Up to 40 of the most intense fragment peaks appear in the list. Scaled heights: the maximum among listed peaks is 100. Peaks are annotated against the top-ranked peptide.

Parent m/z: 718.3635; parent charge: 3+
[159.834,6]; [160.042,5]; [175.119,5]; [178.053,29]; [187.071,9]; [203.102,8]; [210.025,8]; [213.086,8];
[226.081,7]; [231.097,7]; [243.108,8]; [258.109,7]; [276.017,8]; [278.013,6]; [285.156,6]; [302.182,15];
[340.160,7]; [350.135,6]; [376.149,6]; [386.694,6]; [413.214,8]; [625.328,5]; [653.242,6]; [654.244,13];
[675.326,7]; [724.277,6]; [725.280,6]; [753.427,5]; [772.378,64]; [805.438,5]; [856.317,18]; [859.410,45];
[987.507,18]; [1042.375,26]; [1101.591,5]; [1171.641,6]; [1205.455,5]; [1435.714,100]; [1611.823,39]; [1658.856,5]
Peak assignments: 772.378 is y7; 859.410 is y8; 1611.823 is y16; 987.507 is y9; 243.108 is int. GGQ; 413.214 is b4; 675.326 is y6; 340.160 is int. PGGQ; 285.156 is b3; 386.694 is y7++; 175.119 is y1
Rank 1: LGNQEPGGQTALKSPPGVC[Carbamidomethyl]SR
Confidence: 90%
Not ruled out: -
Modifications: carbamidomethylation on C19; Molecular formula: C89H149N29O31S; Calculated monoisotopic mass: 2152.0695 Da; Organism: Homo sapiens; Order not shown by the fragments: L1-N3, P6-L12, P16-S20

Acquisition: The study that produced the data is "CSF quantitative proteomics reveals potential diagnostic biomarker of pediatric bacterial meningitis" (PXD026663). The sample material stems from Homo sapiens. CSF 50 ul, RapigestSF denaturation, DTT reduction, IAM alkylation, overnight trypsin digestion, desalting; nanoLC (EASY-nLC 1000) Q Exactive Plus, 120 min gradient, DDA HCD. The sample: material: cerebrospinal fluid. Protease: trypsin. The software merged each recognised isotope cluster into one peak at charge 1.